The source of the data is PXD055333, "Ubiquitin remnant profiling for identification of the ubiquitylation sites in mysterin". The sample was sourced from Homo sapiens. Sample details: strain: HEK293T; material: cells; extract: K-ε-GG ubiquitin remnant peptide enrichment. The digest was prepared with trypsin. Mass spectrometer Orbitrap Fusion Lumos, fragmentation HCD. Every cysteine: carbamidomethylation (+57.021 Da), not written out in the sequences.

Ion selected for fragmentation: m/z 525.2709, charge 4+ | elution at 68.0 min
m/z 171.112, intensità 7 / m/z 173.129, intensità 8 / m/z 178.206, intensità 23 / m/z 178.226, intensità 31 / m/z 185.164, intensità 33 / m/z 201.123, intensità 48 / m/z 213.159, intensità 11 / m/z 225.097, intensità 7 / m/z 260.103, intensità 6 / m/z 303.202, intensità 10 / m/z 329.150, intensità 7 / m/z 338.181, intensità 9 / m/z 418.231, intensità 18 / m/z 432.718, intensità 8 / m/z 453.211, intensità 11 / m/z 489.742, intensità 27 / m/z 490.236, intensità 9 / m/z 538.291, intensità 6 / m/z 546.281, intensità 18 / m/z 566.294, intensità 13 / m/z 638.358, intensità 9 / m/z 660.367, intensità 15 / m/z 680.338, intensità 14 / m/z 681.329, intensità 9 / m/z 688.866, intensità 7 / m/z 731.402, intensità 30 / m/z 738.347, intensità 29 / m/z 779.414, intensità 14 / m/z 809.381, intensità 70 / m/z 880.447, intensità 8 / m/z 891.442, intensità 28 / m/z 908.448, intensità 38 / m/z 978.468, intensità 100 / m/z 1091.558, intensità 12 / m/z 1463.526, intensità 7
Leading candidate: DLSHIGDAVVISCAK[GG]DGVK
Match confidence: high
Modified residues: a diglycine remnant of ubiquitin on K15; Elemental formula: C88H148N26O31S; Monoisotopic mass: 2097.0525 Da; Precursor mass error: +1.0 ppm; Intensity explained: 76%; Bonds covered: 12 of 18; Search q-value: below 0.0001; Organism: Homo sapiens; Precursor neutral mass: 2097.054 Da; Order not shown by the fragments: D1-H4, G6-D7, G17-K19
Peaks accounted for: 171.112 [internal IG], 185.164 [internal VI-CO], 201.123 [a2], 213.159 [internal VI], 225.097 [internal SH], 303.202 [y3], 338.181 [internal LSH], 418.231 [y4], 453.211 [b4], 489.742 [y8^2], 546.281 [y9^2], 566.294 [b5], 660.367 [y5], 731.402 [y6], 738.347 [b7], 809.381 [b8], 891.442 [y7], 908.448 [b9], 978.468 [y8], 1091.558 [y9]